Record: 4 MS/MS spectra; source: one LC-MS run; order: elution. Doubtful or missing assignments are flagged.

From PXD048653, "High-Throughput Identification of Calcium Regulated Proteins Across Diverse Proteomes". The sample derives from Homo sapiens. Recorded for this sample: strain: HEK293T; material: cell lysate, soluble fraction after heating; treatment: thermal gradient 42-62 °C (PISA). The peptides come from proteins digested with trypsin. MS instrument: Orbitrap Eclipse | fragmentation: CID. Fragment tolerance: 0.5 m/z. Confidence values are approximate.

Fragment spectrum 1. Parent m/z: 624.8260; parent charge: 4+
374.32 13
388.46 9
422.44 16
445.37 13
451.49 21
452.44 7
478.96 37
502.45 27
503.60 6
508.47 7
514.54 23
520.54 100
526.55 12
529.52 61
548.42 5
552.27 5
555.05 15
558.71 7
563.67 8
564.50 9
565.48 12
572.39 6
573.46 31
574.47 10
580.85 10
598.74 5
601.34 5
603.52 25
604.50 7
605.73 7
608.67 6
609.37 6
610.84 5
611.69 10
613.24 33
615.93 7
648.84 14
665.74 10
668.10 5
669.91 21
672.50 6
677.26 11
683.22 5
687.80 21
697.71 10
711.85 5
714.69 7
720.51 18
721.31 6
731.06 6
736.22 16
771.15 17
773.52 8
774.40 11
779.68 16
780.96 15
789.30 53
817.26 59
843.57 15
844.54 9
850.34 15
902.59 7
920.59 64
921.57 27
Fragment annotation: -
Putative peptide: no peptide assigned

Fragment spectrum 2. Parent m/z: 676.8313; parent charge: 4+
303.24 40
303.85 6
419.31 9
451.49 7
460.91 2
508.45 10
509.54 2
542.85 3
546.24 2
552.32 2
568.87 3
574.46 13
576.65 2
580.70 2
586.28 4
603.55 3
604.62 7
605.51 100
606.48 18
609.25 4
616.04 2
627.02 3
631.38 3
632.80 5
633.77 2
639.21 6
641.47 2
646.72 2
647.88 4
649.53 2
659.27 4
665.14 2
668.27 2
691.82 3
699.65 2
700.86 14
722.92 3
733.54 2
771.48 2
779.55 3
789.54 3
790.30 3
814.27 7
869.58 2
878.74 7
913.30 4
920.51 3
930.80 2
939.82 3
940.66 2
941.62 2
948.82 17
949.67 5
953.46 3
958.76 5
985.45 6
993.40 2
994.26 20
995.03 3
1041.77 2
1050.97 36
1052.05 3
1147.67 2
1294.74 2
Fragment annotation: 451.49 (y_1 +K[+304.2071]) | 508.45 (y_2 +G) | 605.51 (y_3 +P) | 303.24 (y_3^2) | 779.55 (y_10^2) | 419.31 (b_1 +[+304.2071]-N) | 631.38 (b_3 +PD) | 920.51 (b_6 +GTM) | 1147.67 (b_8 +NL) | 574.46 (b_8^2) | 1294.74 (b_9 +M[+15.9949]) | 647.88 (b_9^2) | 994.26 (b_14^2) | 509.54 (y_2+i) | 606.48 (y_3+i)
Putative peptide: [+304.2071]-NPDGTMNLM[+15.9949]NW[+31.9898]EC[+57.0215]AIPGK[+304.2071] 80%

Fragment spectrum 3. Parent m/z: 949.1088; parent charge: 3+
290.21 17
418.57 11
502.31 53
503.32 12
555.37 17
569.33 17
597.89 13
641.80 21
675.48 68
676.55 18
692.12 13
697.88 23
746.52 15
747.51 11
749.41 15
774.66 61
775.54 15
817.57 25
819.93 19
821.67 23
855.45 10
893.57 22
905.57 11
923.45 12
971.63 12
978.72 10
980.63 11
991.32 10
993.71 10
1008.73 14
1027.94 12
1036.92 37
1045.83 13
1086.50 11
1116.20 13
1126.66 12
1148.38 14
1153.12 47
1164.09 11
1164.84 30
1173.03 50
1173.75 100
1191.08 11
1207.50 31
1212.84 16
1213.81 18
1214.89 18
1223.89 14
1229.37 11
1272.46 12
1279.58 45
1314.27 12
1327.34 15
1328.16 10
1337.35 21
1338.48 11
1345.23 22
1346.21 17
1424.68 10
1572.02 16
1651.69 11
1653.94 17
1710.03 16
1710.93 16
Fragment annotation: 290.21 (y_2 +DR) | 502.31 (y_4 +PD) | 1148.38 (y_9) | 1651.69 (y_13) | 1036.92 (y_17^2) | 1214.89 (y_20^2 +QEV) | 675.48 (b_3 +[+304.2071]-LQE) | 774.66 (b_4 +V) | 1008.73 (b_6 +PH) | 569.33 (b_7^2 +E) | 597.89 (b_8^2 +G) | 1173.03 (b_17^2) | 817.57 (y_13-H2O^2) | 1327.34 (b_20-H2O^2) | 746.52 (a_4) | 980.63 (a_6) | 503.32 (y_4+i) | 676.55 (b_3+i) | 775.54 (b_4+i)
Putative peptide: [+304.2071]-LQEVPHEGPMC[+57.0215]DLLW[+31.9898]SDPDDR 70%; [+304.2071]-LQEVPHEGPM[+31.9898]C[+57.0215]DLLWSDPDDR 15%
The fragments leave the site open.

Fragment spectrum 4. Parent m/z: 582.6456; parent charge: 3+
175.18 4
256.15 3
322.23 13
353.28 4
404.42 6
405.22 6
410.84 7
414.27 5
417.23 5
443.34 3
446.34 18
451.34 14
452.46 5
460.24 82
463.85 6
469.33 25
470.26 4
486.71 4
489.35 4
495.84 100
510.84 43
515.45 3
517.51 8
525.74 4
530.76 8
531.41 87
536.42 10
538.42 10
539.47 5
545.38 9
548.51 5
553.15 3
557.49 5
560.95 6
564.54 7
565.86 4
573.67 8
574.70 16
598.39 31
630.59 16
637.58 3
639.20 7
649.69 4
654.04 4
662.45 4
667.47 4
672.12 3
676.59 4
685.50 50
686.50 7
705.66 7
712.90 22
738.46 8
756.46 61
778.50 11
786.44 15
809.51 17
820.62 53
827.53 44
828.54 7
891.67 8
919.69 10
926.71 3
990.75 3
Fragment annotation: 175.18 (y_1 +R) | 322.23 (y_2 +F) | 469.33 (y_3 +F) | 598.39 (y_4 +E) | 685.50 (y_5 +S) | 756.46 (y_6 +A) | 827.53 (y_7 +A) | 414.27 (y_7^2) | 926.71 (y_8 +V) | 463.85 (y_8^2) | 672.12 (y_12^2) | 404.42 (b_1 +[+304.2071]-V) | 517.51 (b_2 +I) | 705.66 (b_4 +GM) | 820.62 (b_5 +D) | 919.69 (b_6 +V) | 460.24 (b_6^2) | 990.75 (b_7 +A) | 495.84 (b_7^2) | 531.41 (b_8^2 +A) | 712.90 (b_11^2 +SEF) | 786.44 (b_12^2 +F) | 667.47 (y_5-H2O) | 738.46 (y_6-H2O) | 809.51 (y_7-H2O) | 630.59 (b_10-H2O^2) | 451.34 (y_3-H2O or b_6-H2O^2) | 574.70 (b_9^2 or b_3) | 470.26 (y_3+i) | 686.50 (y_5+i) | 828.54 (y_7+i)
Putative peptide: [+304.2071]-VIGMDVAASEFFR 99%
Mods: a TMTpro tag on the N-terminus
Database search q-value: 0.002
Protein: Alpha-enolase (ENO1, P06733)